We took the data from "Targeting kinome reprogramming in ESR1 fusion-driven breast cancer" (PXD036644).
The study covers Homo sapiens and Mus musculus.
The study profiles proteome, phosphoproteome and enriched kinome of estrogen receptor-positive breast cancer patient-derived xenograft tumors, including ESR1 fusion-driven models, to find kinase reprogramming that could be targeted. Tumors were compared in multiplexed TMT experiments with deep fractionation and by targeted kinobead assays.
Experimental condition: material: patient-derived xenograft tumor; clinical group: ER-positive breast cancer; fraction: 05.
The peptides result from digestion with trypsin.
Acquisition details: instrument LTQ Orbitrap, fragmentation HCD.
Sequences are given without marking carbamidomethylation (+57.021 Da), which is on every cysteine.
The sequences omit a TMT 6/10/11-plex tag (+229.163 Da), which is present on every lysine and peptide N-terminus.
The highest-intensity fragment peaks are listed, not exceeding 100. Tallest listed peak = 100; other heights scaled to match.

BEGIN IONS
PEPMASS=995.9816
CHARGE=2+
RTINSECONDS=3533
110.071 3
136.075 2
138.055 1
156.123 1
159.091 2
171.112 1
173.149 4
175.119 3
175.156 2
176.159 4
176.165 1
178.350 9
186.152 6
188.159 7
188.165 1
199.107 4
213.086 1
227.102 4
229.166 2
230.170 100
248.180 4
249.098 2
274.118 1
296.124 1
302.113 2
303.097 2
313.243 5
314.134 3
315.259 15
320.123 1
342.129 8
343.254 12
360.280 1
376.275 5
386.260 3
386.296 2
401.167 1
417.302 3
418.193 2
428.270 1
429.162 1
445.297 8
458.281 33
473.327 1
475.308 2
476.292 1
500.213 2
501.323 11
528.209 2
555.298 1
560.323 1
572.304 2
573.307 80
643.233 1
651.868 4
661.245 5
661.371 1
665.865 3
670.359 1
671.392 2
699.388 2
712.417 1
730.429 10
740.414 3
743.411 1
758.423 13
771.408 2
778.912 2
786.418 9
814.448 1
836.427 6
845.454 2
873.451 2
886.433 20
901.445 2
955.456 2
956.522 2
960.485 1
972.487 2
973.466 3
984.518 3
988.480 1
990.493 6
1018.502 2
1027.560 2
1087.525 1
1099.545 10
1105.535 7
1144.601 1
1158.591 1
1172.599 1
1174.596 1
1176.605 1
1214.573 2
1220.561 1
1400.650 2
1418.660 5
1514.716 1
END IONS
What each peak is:
- intact tag, 230.17
- b3, 573.31
- b2, 458.28
- b6, 886.43
- a1, 315.26
- int. PTDSK, 758.42
- b1, 343.25
- int. PED, 342.13
- y7, 1105.54
- b11 2+, 836.43
- y10, 1418.66
- y5, 661.25
- b8 2+, 665.87
- int. DPT, 314.13
- b7, 973.47
- y6, 1018.50
- b5, 771.41
- int. KPED, 699.39
- y2-H2O, 302.11
- int. SKPE, 671.39
- b7-H2O, 955.46
- int. PEDW, 528.21
- imm W, 159.09
- y10-H2O, 1400.65
- b10 2+, 778.91
- y8, 1220.56
- int. DPT-H2O, 296.12
- b4, 670.36
- y7-H2O, 1087.53
- int. DSK, 560.32
- y5-H2O, 643.23
- int. TDSK, 661.37
- int. PTDS, 401.17
- b3-H2O, 555.30
- y2, 320.12
- int. DDPT, 429.16
- a5, 743.41
Plausible peptides: {"IDDPTDSKPEDWD": "secure"}
Modifications: only the fixed ones
Elemental formula: C81[13C]8H133N17[15N]2O32
Calculated mass: 1989.9573 Da
Error: -4.3 ppm
Bonds covered: 10 of 12
Residues the ladder does not order: P9-E10, W12-D13